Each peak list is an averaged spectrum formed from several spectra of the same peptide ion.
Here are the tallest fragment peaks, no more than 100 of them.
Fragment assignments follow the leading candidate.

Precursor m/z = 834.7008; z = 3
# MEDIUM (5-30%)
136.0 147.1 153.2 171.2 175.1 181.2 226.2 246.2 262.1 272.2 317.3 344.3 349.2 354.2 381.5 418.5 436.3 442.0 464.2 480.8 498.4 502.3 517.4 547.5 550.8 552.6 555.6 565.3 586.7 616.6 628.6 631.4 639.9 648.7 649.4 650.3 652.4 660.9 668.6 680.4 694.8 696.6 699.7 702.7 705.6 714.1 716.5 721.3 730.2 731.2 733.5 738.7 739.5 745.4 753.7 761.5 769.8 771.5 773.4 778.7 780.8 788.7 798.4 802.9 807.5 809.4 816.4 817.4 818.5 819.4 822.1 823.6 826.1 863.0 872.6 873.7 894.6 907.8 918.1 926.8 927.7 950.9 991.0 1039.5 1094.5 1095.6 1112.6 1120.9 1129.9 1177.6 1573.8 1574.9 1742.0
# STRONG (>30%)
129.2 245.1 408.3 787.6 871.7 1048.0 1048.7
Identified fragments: {"b2": 245.1, "b3": 408.3, "y16++": 871.7, "y14++": 787.6, "y1-H2O": 129.2, "y19++": 1048.0, "b6": 761.5, "y9": 1094.5, "y20++": 1129.9, "y4": 565.3, "y14": 1573.8, "y5": 680.4, "y14 isotope": 1574.9, "y2": 262.1, "y1": 147.1, "y16": 1742.0, "y6": 809.4, "y9 isotope": 1095.6, "imm. Y": 136.0, "y20+++": 753.7, "b14++ or a6": 733.5, "y3": 464.2}
Peptide call: PM[+15.9949]YPQQPAPTSGHGEVEDTW[+15.9949]DK
Confidence: 99%
Formula: C108H156N28O39S
Theoretical neutral mass: 2501.0805 Da
Share of listed intensity explained: 36%
Backbone bonds with an ion: 11 of 21

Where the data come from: This sample is of Zea mays origin. Ions fragmented via HCD. Low-resolution MS/MS; allow 0.5 m/z on fragment masses.